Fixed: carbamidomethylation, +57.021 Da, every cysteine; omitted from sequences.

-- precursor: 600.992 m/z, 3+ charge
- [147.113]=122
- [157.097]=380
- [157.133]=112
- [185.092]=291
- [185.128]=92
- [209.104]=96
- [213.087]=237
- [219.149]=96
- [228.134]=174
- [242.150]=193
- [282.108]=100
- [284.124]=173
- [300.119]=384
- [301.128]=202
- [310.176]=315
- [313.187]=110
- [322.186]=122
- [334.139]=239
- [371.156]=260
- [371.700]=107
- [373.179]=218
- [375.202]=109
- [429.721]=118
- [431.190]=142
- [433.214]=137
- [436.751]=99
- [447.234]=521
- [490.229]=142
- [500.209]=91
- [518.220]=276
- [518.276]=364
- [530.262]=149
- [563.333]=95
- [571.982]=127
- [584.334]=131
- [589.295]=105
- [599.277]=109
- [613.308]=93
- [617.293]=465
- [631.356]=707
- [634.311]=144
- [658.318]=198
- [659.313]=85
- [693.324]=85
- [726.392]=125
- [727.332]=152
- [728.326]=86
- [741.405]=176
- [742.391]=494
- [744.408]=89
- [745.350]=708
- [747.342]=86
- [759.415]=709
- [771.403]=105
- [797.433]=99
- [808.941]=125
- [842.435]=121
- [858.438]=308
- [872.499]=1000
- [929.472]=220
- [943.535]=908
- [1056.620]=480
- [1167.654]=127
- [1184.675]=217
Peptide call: SPDAFVQLALQLAHYK
Est. probability: 70%
Competing matches: PSDAFVQLALQLAHYK, probability 30%
Precursor neutral mass: 1799.954 Da
Marked peaks for the first candidate:
y1: 147.113
a2: 157.097
internal LA-CO: 157.133
b2: 185.092
internal LA: 185.128
internal AH: 209.104
internal PD: 213.087
internal VQ: 228.134
internal QL: 242.150
b3-H2O: 282.108
internal PDA: 284.124
b3: 300.119
internal HY: 301.128
y2: 310.176
internal QLA: 313.187
internal LAH: 322.186
internal DAF: 334.139
b4: 371.156
y6-NH3 2+: 371.700
internal FVQ: 375.202
internal PDAF: 431.190
y7 2+: 436.751
y3: 447.234
a5: 490.229
b5-H2O: 500.209
b5: 518.220
y4: 518.276
internal PDAFV: 530.262
y15 3+: 571.982
y10-NH3 2+: 584.334
a6: 589.295
b6-H2O: 599.277
b6: 617.293
y5: 631.356
internal PDAFVQ: 658.318
b7-NH3: 728.326
y6-NH3: 742.391
b7: 745.350
y6: 759.415
y14 2+: 808.941
b8: 858.438
y7: 872.499
b9: 929.472
y8: 943.535
y9: 1056.620
y10-NH3: 1167.654
y10: 1184.675

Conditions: This sample is of Homo sapiens origin. The experiment used HCD for fragmentation.